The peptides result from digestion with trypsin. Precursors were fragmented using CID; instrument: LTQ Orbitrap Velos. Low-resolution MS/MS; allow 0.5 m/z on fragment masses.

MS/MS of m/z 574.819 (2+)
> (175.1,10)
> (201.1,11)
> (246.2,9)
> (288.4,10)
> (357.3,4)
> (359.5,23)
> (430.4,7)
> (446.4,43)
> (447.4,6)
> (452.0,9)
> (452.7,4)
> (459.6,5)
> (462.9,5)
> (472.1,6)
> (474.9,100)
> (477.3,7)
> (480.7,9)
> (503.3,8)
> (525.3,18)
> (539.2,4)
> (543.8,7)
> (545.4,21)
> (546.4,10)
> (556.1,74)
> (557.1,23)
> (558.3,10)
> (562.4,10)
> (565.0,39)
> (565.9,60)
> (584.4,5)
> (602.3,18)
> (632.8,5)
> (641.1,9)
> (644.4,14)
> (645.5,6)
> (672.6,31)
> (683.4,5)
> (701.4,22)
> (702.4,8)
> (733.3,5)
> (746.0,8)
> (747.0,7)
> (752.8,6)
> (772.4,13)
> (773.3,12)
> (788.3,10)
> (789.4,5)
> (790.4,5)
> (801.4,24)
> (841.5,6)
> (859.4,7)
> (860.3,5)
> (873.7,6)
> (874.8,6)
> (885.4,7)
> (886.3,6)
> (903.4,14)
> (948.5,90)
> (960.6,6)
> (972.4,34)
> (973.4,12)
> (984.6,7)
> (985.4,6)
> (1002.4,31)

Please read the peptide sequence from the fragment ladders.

In neutral form, the 2+ precursor at m/z 574.819 has a mass of 1147.623 Da.

From a start of water plus a proton (19.018), the y ions read from the C-terminal end:
y2 246.2: +227.2 = perhaps A + R, or K/Q + V, or L/I + N (order unknown)
y3 359.5: +113.3 = L/I
y4 430.4: +70.9 = A
y6 672.6: +242.2 = perhaps E + L/I, or K/Q + N (order unknown)
y7 801.4: +128.8 = E
y8 948.5: +147.1 = F
Delta (MH+ - last y): 200.1 = perhaps A + E, or L/I + S, or T + V (order unknown)

b series, N-terminal residue first, counted from a proton (1.007):
b2 201.1: +200.1 = perhaps A + E, or L/I + S, or T + V (order unknown)
b4 477.3: +276.2 = perhaps E + F, or E + M(+15.99), or L/I + Y (order unknown)
b ion 790.4: +313.1 = a gap of unknown composition
b ion 903.4: +113.0 = L/I
b ion 1002.4: +99.0 = V
Gap between the last b ion and the whole peptide (MH+, less water): 128.2 = K/Q

So far the sequence reads <200.1>FE<242.2>ALV(K/Q), with masses in place of the unread parts. I and L are not distinguished.

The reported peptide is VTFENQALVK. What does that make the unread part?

Gap 200.1 -> VT (200.116)
Gap 242.2 -> NQ (242.102)
Peptide mass: 1147.624 Da (calculated).

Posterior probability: 0.99
Annotated peaks: b(2) (201.1), y(2) (246.2), y(3) (359.5), y(4) (430.4), y(8)²⁺ (474.9), b(4) (477.3), y(9)²⁺ (525.3), precursor-H2O²⁺ (565.9), y(6) (672.6), b(6)-H2O (701.4), b(7)-H2O (772.4), b(7) (790.4), y(7) (801.4), b(8)-H2O (885.4), b(8) (903.4), y(8) (948.5), b(9)-H2O (984.6), b(9) (1002.4)